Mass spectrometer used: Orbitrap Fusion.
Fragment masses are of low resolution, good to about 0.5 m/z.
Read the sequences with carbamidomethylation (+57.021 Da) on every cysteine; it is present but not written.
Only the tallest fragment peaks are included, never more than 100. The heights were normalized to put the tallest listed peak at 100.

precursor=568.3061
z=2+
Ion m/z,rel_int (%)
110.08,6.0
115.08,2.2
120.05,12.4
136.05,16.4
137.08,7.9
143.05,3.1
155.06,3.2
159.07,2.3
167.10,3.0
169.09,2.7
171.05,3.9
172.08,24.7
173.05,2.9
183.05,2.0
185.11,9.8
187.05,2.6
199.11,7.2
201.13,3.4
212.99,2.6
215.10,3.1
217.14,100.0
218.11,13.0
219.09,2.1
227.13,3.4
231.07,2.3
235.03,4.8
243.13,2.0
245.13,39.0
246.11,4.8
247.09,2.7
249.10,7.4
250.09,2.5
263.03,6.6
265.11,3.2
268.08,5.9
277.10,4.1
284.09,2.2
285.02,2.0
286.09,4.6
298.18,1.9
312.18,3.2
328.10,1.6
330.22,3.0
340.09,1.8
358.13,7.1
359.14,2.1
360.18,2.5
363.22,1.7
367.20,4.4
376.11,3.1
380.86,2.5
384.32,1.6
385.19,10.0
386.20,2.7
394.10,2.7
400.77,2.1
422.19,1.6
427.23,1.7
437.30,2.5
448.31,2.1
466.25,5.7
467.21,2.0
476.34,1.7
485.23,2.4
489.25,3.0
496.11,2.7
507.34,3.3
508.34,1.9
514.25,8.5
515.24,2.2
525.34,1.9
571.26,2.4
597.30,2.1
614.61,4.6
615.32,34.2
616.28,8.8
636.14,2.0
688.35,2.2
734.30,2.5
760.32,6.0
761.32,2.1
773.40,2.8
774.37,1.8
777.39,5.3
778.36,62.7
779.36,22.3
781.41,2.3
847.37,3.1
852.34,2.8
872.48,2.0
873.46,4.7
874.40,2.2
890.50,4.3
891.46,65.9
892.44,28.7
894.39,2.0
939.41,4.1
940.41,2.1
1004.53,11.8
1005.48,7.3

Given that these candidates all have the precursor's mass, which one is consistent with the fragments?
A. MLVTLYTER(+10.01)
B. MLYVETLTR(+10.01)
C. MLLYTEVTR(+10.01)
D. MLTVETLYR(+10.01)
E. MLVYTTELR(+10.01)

C fits best.

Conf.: very high, 99%
Fragment matches:
185.11,y1 +R(+10.01)
286.09,y2 +T
385.19,y3 +V
514.25,y4 +E
615.32,y5 +T
778.36,y6 +Y
891.46,y7 +L
1004.53,y8 +L
245.13,b2 +ML
358.13,b3 +L
167.10,y1-H2O
367.20,y3-H2O
597.30,y5-H2O
760.32,y6-H2O
873.46,y7-H2O
227.13,b2-H2O
217.14,a2
330.22,a3
136.05,imm(Y)
359.14,b3 iso1
386.20,y3 iso1
515.24,y4 iso1
616.28,y5 iso1
779.36,y6 iso1
892.44,y7 iso1
1005.48,y8 iso1